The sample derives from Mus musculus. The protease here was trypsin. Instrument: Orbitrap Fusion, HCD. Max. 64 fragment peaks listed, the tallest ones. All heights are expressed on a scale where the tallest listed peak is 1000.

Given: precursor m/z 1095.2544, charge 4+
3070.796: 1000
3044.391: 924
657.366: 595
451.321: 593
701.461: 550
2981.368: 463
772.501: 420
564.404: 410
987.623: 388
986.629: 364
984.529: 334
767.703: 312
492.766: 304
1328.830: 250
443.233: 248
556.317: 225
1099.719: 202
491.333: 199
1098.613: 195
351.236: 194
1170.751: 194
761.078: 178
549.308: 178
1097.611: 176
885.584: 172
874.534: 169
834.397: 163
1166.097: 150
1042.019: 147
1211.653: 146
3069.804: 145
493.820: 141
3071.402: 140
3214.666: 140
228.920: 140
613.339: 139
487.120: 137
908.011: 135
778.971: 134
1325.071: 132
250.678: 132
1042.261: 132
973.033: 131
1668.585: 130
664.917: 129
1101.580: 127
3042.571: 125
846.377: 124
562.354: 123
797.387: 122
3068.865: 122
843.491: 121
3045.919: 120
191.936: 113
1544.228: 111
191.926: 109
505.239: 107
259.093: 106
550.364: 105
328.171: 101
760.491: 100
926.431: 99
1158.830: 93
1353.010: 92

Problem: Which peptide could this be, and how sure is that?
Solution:
#1 [TMTpro]-NHTPMVINS[Phospho]DT[Phospho]DEEEEEEEEEVSAALTLAHLK[TMTpro] [very high, 99%]

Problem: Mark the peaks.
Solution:
451.321 → y1
564.404 → y2
701.461 → y3
351.236 → y3²⁺
772.501 → y4
885.584 → y5
986.629 → y6
493.820 → y6²⁺
1099.719 → y7
550.364 → y7²⁺
1170.751 → y8
1328.830 → y10
664.917 → y10²⁺
778.971 → y12²⁺
843.491 → y13²⁺
908.011 → y14²⁺
1101.580 → y17²⁺
1166.097 → y18²⁺
556.317 → b2
657.366 → b3
443.233 → b5²⁺
984.529 → b6
492.766 → b6²⁺
1097.611 → b7
549.308 → b7²⁺
1211.653 → b8
846.377 → b12-H3PO4²⁺
259.093 → int EE
328.171 → int PMV
1098.613 → b7 iso1

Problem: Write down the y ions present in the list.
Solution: y1, y2, y3, y4, y5, y6, y7, y8, y10, y12, y13, y14, y17 and y18.

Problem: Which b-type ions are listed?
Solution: b2, b3, b5, b6, b7 and b8.

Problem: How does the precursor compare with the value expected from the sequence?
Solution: Error in ppm: +2.4 (calculated m/z 1095.2518).